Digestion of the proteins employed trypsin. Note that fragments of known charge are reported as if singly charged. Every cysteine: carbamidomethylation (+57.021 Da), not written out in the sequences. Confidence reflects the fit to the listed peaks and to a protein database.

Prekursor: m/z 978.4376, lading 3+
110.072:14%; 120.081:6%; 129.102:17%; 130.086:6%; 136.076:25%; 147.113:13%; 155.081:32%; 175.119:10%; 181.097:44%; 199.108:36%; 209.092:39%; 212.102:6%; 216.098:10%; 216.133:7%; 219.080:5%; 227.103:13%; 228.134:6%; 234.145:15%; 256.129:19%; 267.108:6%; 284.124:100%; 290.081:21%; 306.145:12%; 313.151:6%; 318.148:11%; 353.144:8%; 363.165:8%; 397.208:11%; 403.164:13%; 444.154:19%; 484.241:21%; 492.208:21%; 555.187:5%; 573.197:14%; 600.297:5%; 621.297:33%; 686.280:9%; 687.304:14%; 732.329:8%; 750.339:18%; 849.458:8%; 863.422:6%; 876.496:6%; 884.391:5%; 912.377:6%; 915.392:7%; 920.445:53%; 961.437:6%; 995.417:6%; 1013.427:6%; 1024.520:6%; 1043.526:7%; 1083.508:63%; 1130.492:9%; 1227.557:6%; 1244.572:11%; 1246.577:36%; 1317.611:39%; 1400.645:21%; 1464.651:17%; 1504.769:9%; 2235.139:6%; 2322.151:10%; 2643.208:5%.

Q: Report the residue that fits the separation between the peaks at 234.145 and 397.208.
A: The gap is 163.063, which matches tyrosine (Y), residue mass 163.063.

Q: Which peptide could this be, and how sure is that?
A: EPPGECELTGATNLM[+15.9949]AYYGLEHSYSK, probability 99%

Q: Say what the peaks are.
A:
y1: 147.113
y2: 234.145
y3: 397.208
y3^2: 199.108
y4: 484.241
y5: 621.297
y6: 750.339
y7: 863.422
y8: 920.445
y9: 1083.508
y10: 1246.577
y11: 1317.611
y12: 1464.651
b2: 227.103
b8: 912.377
b9: 1013.427
y1-H2O: 129.102
y1-NH3: 130.086
y2-H2O: 216.133
y6-H2O: 732.329
y12-CH4SO: 1400.645
y24-CH4SO: 2643.208
b2-H2O: 209.092
b3-H2O: 306.145
b4-H2O: 363.165
b5-H2O: 492.208
b9-H2O: 995.417
PG internal: 155.081
TN internal: 216.098
M[+15.9949]A internal: 219.080
NL internal: 228.134
EH internal: 267.108
PGE internal: 284.124
EC internal: 290.081
CEL internal: 403.164
PGEC internal: 444.154
PGECE internal: 573.197
PGECEL internal: 686.280
immonium H: 110.072
immonium Y: 136.076

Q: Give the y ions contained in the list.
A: y1, y2, y3, y4, y5, y6, y7, y8, y9, y10, y11 and y12.

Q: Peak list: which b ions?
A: b2, b8 and b9.

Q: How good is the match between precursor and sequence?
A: Calc. m/z 978.4371, error +0.5 ppm.

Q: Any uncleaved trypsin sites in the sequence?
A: No, none.